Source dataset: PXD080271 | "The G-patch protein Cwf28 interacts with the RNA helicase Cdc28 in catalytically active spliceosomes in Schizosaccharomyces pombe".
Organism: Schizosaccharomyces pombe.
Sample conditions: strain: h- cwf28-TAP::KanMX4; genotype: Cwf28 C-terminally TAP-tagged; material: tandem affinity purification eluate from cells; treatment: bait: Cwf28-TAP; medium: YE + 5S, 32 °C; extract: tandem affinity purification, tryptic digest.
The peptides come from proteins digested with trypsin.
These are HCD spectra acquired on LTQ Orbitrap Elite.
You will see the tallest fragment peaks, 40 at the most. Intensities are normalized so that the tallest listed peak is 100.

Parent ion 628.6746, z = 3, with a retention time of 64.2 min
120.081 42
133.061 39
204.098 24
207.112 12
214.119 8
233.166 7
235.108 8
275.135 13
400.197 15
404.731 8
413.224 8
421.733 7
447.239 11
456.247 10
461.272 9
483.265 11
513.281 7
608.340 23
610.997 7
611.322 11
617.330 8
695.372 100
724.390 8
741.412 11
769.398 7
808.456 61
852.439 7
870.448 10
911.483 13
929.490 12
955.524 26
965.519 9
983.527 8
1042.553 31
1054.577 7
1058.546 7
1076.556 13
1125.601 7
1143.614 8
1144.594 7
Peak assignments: 461.27 y4, 608.34 y5, 695.37 y6, 808.46 y7, 404.73 y7(2+), 955.52 y8, 1042.55 y9, 741.41 b6, 421.73 b7(2+), 929.49 b8, 1076.56 b9, 769.40 b13(2+), 1125.60 y10-H2O, 120.08 b2-H2O(2+), 724.39 b6-NH3, 413.22 b7-NH3(2+), 911.48 b8-H2O, 456.25 b8-H2O(2+), 1058.55 b9-H2O, 207.11 int SF-CO, 235.11 int SF
Top hit: QKLEEITSFLSFNSLK
ID confidence: near certain, 99%
Modifications: none | Chemical formula: C86H138N20O27 | Precursor error: -1.1 ppm | Backbone bonds with an ion: 8 of 15 | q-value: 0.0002 | From protein: Pre-mRNA-splicing factor cwf11 (cwf11, O94508) | Location: 333-348 | Neutral mass: 1883.002 Da | Order not shown by the fragments: Q1-I6, S14-K16